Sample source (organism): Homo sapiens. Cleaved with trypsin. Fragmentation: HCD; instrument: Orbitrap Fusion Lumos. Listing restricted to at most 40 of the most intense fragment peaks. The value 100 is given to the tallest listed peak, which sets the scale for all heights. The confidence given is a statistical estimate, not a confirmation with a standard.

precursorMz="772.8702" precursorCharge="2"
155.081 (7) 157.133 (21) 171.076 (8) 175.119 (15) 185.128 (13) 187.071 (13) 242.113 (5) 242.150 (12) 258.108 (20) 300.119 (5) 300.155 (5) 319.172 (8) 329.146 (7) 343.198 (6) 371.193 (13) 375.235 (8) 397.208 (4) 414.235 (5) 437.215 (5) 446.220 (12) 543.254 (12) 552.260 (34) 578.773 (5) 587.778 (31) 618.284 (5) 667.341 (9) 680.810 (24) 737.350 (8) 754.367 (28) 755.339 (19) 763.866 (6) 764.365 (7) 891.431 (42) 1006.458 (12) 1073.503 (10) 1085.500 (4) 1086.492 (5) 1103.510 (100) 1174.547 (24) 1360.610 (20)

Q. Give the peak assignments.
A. 1103.510: y9, 891.431: y7, 552.260: y9++, 587.778: y10++, 754.367: y6, 1174.547: y10, 680.810: y12++, 157.133: a2, 1360.610: y12, 258.108: int(GEA), 175.119: y1, 371.193: b4, 187.071: int(GE), 185.128: b2, 242.150: b3, 1006.458: y8, 543.254: y9-H2O++, 446.220: y7++, 667.341: y5, 737.350: y13++, 375.235: y3, 764.365: prec-H2O++ 13C, 763.866: prec-H2O++, 343.198: a4, 437.215: y7-H2O++, 1086.492: y9-NH3, 578.773: y10-H2O++, 300.155: int(LGE), 1085.500: y9-H2O

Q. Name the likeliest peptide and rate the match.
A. ALGEAPDHSYESLR
Match confidence: 99%

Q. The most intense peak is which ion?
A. m/z 1103.510 represents y9, namely the last 9 residues (PDHSYESLR), charge 1+.

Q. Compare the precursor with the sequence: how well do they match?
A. The m/z calculates to 772.8706, so the error is -0.5 ppm.

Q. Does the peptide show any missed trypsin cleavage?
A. There are none.

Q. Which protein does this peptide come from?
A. Delta(3,5)-Delta(2,4)-dienoyl-CoA isomerase, mitochondrial (ECH1, Q13011), residues 46 to 59.